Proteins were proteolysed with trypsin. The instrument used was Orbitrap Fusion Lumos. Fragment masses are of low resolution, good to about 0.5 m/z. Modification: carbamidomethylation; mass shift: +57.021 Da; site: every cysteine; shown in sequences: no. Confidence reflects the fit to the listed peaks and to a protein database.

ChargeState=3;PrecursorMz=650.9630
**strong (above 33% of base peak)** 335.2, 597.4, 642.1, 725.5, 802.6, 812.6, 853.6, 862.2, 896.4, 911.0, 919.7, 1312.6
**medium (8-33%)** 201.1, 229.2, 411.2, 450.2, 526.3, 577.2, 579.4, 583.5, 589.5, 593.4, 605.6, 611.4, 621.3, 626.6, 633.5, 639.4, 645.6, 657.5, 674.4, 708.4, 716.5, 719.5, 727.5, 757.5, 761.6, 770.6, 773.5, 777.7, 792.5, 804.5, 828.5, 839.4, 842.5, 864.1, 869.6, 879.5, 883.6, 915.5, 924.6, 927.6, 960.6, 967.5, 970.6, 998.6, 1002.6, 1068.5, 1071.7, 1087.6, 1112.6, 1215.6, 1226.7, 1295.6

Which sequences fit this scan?
* LDVSSHPFTAGNQFDCR | very strong, 99%

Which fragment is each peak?
y11 = 1312.6, y16^2 = 919.7, y15^2 = 862.2, y4 = 597.4, y14^2 = 812.6, y5 or y12^2 = 725.5, y2 = 335.2, y7 = 896.4, y11-17 = 1295.6, y8 = 967.5, y9 = 1068.5, y3 = 450.2, b2 = 229.2, b11 = 1112.6, b6 = 639.4, y12-18^2 = 716.5, y6 = 839.4, a6 = 611.4, b8 = 883.6, b12 = 1226.7, a2 = 201.1, y10 = 1215.6, b6-18 = 621.3

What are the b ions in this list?
b2, b6, b8, b11 and b12.